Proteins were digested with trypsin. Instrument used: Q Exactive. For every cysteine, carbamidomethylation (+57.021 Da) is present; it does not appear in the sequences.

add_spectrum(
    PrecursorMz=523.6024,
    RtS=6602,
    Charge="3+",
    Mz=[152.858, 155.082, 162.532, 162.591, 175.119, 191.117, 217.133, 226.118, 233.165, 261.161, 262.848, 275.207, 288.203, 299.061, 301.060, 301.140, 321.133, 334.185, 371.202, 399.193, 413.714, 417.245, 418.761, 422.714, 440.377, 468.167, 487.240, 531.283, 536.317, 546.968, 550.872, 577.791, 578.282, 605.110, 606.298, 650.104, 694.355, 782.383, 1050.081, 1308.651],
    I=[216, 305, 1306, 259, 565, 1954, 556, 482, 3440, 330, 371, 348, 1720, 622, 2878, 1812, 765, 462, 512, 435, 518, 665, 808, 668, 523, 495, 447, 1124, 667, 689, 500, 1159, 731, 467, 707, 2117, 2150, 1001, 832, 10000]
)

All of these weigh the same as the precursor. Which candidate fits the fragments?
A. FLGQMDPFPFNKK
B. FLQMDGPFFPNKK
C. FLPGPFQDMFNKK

(C)
Looking at matched b and y ions, we get 4 for A, 3 for B and 8 for C.

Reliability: secure, 99%
Explained peaks: 275.207 y2, 536.317 y4, 334.185 y5++, 782.383 y6, 577.791 y9++, 606.298 y10++, 1308.651 y11, 261.161 b2, 233.165 a2